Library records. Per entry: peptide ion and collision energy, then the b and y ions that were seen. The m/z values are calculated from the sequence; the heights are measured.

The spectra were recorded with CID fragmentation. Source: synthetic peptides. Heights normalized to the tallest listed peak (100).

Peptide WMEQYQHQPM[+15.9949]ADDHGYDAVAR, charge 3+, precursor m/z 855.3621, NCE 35
> mass=318.13; height=7; id=b2
> mass=416.26; height=67; id=y4
> mass=444.72; height=47; id=y8++
> mass=447.17; height=13; id=b3
> mass=502.23; height=33; id=y9++
> mass=531.29; height=13; id=y5
> mass=559.75; height=7; id=y10++
> mass=575.23; height=7; id=b4
> mass=595.27; height=13; id=y11++
> mass=668.78; height=13; id=y12++
> mass=694.35; height=20; id=y6
> mass=717.31; height=80; id=y13++
> mass=738.29; height=27; id=b5
> mass=751.37; height=100; id=y7
> mass=781.34; height=27; id=y14++
> mass=838.83; height=33; id=b13++
> mass=866.35; height=13; id=b6
> mass=888.43; height=53; id=y8
> mass=907.36; height=33; id=b14++
> mass=913.90; height=13; id=y16++
> mass=935.87; height=13; id=b15++
> mass=995.43; height=67; id=y17++
> mass=1003.46; height=67; id=y9
> mass=1017.40; height=13; id=b16++
> mass=1059.46; height=20; id=y18++
> mass=1074.91; height=73; id=b17++
> mass=1110.43; height=7; id=b18++
> mass=1118.49; height=20; id=y10
> mass=1123.98; height=80; id=y19++
> mass=1131.47; height=73; id=b8
> mass=1159.97; height=7; id=b19++
> mass=1189.52; height=33; id=y11
> mass=1195.48; height=27; id=b20++
> mass=1433.61; height=27; id=y13
> mass=1561.62; height=13; id=b12
> mass=1676.65; height=7; id=b13

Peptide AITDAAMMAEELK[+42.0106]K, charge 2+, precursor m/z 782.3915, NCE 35
> mass=286.18; height=2; id=b3
> mass=317.22; height=26; id=y2
> mass=401.20; height=4; id=b4
> mass=430.30; height=29; id=y3
> mass=445.74; height=1; id=y7++
> mass=472.24; height=13; id=b5
> mass=543.28; height=31; id=b6
> mass=559.34; height=63; id=y4
> mass=582.29; height=2; id=y10++
> mass=639.81; height=2; id=y11++
> mass=674.32; height=45; id=b7
> mass=688.39; height=74; id=y5
> mass=690.33; height=28; id=y12++
> mass=709.34; height=2; id=b13++
> mass=746.87; height=3; id=y13++
> mass=759.42; height=95; id=y6
> mass=805.36; height=38; id=b8
> mass=876.40; height=44; id=b9
> mass=890.47; height=100; id=y7
> mass=1005.44; height=45; id=b10
> mass=1021.51; height=93; id=y8
> mass=1092.54; height=54; id=y9
> mass=1134.48; height=30; id=b11
> mass=1163.58; height=12; id=y10
> mass=1247.56; height=36; id=b12
> mass=1278.61; height=11; id=y11
> mass=1379.65; height=13; id=y12
> mass=1417.67; height=98; id=b13

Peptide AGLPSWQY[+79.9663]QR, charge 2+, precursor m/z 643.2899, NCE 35
> mass=426.23; height=1; id=b5
> mass=522.72; height=100; id=y7++
> mass=546.21; height=3; id=y3
> mass=579.26; height=8; id=y8++
> mass=612.31; height=3; id=b6
> mass=674.27; height=3; id=y4
> mass=740.37; height=1; id=b7
> mass=860.35; height=4; id=y5
> mass=947.38; height=2; id=y6
> mass=1044.43; height=7; id=y7

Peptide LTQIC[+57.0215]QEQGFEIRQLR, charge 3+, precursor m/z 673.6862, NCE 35
> mass=215.14; height=1; id=b2
> mass=343.20; height=7; id=b3
> mass=407.75; height=2; id=y6++
> mass=456.28; height=5; id=b4
> mass=481.28; height=2; id=y7++
> mass=509.79; height=8; id=y8++
> mass=573.82; height=7; id=y9++
> mass=616.31; height=2; id=b5
> mass=638.34; height=15; id=y10++
> mass=702.37; height=19; id=y11++
> mass=744.37; height=2; id=b6
> mass=782.39; height=100; id=y12++
> mass=838.93; height=78; id=y13++
> mass=873.41; height=2; id=b7
> mass=902.96; height=61; id=y14++
> mass=953.48; height=7; id=y15++

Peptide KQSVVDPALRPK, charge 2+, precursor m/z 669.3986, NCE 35
> mass=244.17; height=2; id=y2
> mass=257.16; height=3; id=b2
> mass=341.22; height=1; id=y6++
> mass=398.74; height=1; id=y7++
> mass=400.27; height=2; id=y3
> mass=443.26; height=3; id=b4
> mass=497.81; height=1; id=y9++
> mass=513.35; height=2; id=y4
> mass=541.32; height=3; id=y10++
> mass=542.33; height=4; id=b5
> mass=547.82; height=6; id=b10++
> mass=584.39; height=2; id=y5
> mass=596.35; height=21; id=b11++
> mass=605.35; height=48; id=y11++
> mass=657.36; height=55; id=b6
> mass=681.44; height=100; id=y6
> mass=796.47; height=12; id=y7
> mass=825.45; height=1; id=b8
> mass=895.54; height=16; id=y8
> mass=938.53; height=3; id=b9
> mass=994.60; height=4; id=y9
> mass=1081.64; height=19; id=y10
> mass=1094.63; height=4; id=b10
> mass=1191.68; height=2; id=b11
> mass=1209.69; height=4; id=y11

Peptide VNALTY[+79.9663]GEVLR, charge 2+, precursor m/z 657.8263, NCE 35
> mass=214.12; height=13; id=b2
> mass=285.16; height=30; id=b3
> mass=288.20; height=9; id=y2
> mass=387.27; height=9; id=y3
> mass=398.24; height=12; id=b4
> mass=459.21; height=4; id=y7++
> mass=499.29; height=5; id=b5
> mass=516.31; height=12; id=y4
> mass=551.27; height=19; id=y9++
> mass=573.34; height=28; id=y5
> mass=608.29; height=12; id=y10++
> mass=742.32; height=8; id=b6
> mass=799.34; height=2; id=b7
> mass=816.37; height=39; id=y6
> mass=917.41; height=100; id=y7
> mass=928.38; height=5; id=b8
> mass=1027.45; height=6; id=b9
> mass=1030.50; height=38; id=y8
> mass=1101.53; height=30; id=y9
> mass=1140.53; height=9; id=b10

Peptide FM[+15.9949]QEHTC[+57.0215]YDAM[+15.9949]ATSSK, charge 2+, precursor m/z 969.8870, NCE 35
> mass=295.11; height=5; id=b2
> mass=321.18; height=9; id=y3
> mass=422.22; height=19; id=y4
> mass=423.17; height=7; id=b3
> mass=493.26; height=21; id=y5
> mass=552.21; height=9; id=b4
> mass=640.30; height=16; id=y6
> mass=689.27; height=30; id=b5
> mass=694.28; height=9; id=y12++
> mass=711.33; height=98; id=y7
> mass=723.76; height=5; id=b11++
> mass=759.28; height=5; id=b12++
> mass=790.32; height=30; id=b6
> mass=809.80; height=7; id=b13++
> mass=822.84; height=16; id=y14++
> mass=826.36; height=19; id=y8
> mass=853.32; height=5; id=b14++
> mass=896.35; height=14; id=y15++
> mass=896.83; height=51; id=b15++
> mass=950.35; height=21; id=b7
> mass=989.42; height=23; id=y9
> mass=1113.41; height=21; id=b8
> mass=1149.46; height=67; id=y10
> mass=1228.44; height=100; id=b9
> mass=1250.50; height=67; id=y11
> mass=1299.48; height=23; id=b10
> mass=1387.56; height=67; id=y12
> mass=1446.51; height=23; id=b11
> mass=1516.60; height=21; id=y13
> mass=1517.55; height=23; id=b12
> mass=1618.60; height=14; id=b13
> mass=1644.66; height=2; id=y14
> mass=1705.63; height=7; id=b14
> mass=1792.66; height=5; id=b15

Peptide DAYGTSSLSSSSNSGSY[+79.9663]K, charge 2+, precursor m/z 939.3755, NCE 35
> mass=350.13; height=6; id=b3
> mass=390.14; height=6; id=y2
> mass=407.16; height=3; id=b4
> mass=477.17; height=6; id=y3
> mass=498.69; height=3; id=y9++
> mass=508.20; height=7; id=b5
> mass=534.20; height=15; id=y4
> mass=595.24; height=7; id=b6
> mass=621.23; height=18; id=y5
> mass=642.26; height=4; id=y12++
> mass=682.27; height=9; id=b7
> mass=735.27; height=21; id=y6
> mass=736.30; height=8; id=y14++
> mass=764.81; height=27; id=y15++
> mass=795.35; height=25; id=b8
> mass=822.30; height=27; id=y7
> mass=846.34; height=74; id=y16++
> mass=882.38; height=36; id=b9
> mass=909.33; height=53; id=y8
> mass=969.42; height=7; id=b10
> mass=996.37; height=65; id=y9
> mass=1056.45; height=9; id=b11
> mass=1083.40; height=100; id=y10
> mass=1143.48; height=3; id=b12
> mass=1196.48; height=34; id=y11
> mass=1257.52; height=7; id=b13
> mass=1283.52; height=26; id=y12
> mass=1344.56; height=9; id=b14
> mass=1370.55; height=33; id=y13
> mass=1401.58; height=2; id=b15
> mass=1471.59; height=7; id=y14
> mass=1488.61; height=3; id=b16
> mass=1528.62; height=9; id=y15
> mass=1691.68; height=1; id=y16
> mass=1731.64; height=3; id=b17